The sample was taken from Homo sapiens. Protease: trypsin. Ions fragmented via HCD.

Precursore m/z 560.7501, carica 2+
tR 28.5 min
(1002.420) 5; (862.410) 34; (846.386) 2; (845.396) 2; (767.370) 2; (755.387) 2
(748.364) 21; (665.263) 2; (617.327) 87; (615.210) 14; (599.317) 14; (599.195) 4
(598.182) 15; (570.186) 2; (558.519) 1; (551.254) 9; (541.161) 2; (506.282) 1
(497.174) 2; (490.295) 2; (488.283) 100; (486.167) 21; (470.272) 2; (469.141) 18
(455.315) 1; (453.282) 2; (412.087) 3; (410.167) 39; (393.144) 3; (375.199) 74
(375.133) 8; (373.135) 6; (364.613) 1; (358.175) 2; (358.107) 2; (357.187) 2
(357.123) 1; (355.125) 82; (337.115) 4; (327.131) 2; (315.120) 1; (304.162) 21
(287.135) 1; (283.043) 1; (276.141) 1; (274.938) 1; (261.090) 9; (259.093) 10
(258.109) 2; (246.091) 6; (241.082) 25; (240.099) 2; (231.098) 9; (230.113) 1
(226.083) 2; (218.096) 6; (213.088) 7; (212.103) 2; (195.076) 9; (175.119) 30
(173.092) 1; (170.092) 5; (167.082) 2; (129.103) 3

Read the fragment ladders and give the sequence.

The precursor, m/z 560.7501 with charge state 2+, has neutral mass 1119.486 Da.

y ions, from the C-terminus, starting at water plus a proton (19.018):
y1 175.119: +156.101 = R
y2 304.162: +129.043 = E
y3 375.199: +71.037 = A
y4 488.283: +113.084 = L/I
y5 617.327: +129.044 = E
y6 748.364: +131.037 = M
y7 862.410: +114.046 = N
Step from the last y ion to MH+: 258.08 = possibly E + E

Start at 1.007 (a proton) and follow the b series from the N-terminus:
b2 259.093: +258.086 = possibly E + E
b3 373.135: +114.042 = N

So far the sequence reads {258.086}NMELAER, with masses in place of the unread parts. L = Leu or Ile.

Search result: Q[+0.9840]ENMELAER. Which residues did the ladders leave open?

Gap 258.086 -> Q[+0.9840]E (258.085)
Calculated mass 1119.487 Da; observed 1119.486 Da.

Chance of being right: 99%
Fragment ions: 175.119 is y1, 218.096 is NM-CO internal, 231.098 is a2, 241.082 is b2-H2O, 246.091 is NM internal, 259.093 is b2, 261.090 is ME internal, 287.135 is y2-NH3, 304.162 is y2, 355.125 is b3-H2O, 357.123 is ENM-H2O internal, 357.187 is y3-H2O, 358.175 is y3-NH3, 373.135 is b3, 375.133 is ENM internal, 375.199 is y3, 470.272 is y4-H2O, 486.167 is b4-H2O, 488.283 is y4, 599.317 is y5-H2O, 615.210 is b5-H2O, 617.327 is y5, 748.364 is y6, 862.410 is y7